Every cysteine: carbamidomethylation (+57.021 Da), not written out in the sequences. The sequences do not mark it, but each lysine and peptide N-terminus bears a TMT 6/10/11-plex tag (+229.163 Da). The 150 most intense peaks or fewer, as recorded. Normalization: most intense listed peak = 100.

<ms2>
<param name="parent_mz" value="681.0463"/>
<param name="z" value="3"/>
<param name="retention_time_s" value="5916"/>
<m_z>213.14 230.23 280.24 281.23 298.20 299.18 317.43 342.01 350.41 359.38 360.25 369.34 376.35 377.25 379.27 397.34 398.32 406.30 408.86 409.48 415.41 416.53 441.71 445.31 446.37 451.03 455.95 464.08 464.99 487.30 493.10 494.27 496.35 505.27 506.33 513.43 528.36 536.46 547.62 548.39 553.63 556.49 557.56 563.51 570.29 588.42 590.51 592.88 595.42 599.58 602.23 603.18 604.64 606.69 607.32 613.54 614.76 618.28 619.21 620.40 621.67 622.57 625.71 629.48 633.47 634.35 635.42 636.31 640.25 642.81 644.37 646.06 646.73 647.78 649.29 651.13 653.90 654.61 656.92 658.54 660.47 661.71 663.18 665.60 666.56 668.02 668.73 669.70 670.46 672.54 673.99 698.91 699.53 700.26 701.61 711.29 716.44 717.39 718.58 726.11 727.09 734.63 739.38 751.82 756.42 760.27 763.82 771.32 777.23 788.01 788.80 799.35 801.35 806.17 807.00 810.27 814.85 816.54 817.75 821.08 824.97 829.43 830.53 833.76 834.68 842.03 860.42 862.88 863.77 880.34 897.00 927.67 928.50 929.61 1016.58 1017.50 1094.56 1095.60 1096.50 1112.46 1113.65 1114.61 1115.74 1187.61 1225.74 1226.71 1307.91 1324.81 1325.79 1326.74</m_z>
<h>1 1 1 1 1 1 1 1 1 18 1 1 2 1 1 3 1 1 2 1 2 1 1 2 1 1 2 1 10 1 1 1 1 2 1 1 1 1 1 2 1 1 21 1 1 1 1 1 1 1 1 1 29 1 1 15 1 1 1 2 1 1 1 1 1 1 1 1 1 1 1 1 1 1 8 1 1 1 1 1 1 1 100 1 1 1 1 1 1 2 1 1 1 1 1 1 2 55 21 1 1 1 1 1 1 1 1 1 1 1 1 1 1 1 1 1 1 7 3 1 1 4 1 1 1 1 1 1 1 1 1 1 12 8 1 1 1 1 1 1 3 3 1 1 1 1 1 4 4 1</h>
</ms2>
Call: SQPGTEVPSLVPDEK
Chance of being right: 99%
Modifications: only the fixed ones | Formula: C84[13C]8H151N19[15N]2O30 | Calculated mass: 2040.1145 Da | Cleavages seen: 7 of 14 | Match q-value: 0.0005 | Taxon: Paratrimastix pyriformis | Observed mass: 2040.117 Da | Cleavage: one end was not made by the enzyme
Assigned peaks: y_4++ or y_1-NH3+ (359.38), b_7++ (464.99), y_2+ (505.27), y_2+ 13C (506.33), y_8++ (557.56), b_10-H2O++ (604.64), b_10++ (613.54), y_3+ (620.40), b_11++ (663.18), y_4+ (717.39), y_4+ 13C (718.58), y_5+ (816.54), b_6+ (829.43), b_6+ 13C (830.53), b_7+ (928.50), y_6+ (929.61), y_8+ (1113.65), b_11+ (1324.81), b_11+ 13C (1325.79)

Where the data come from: This one is from Paratrimastix pyriformis. Conditions of this sample: material: cells; tmt channels: differential centrifugation subcellular fractions (LOPIT). Proteolysis: trypsin. Instrument = Orbitrap Fusion; fragmentation = CID. Fragment tolerance: 0.5 m/z.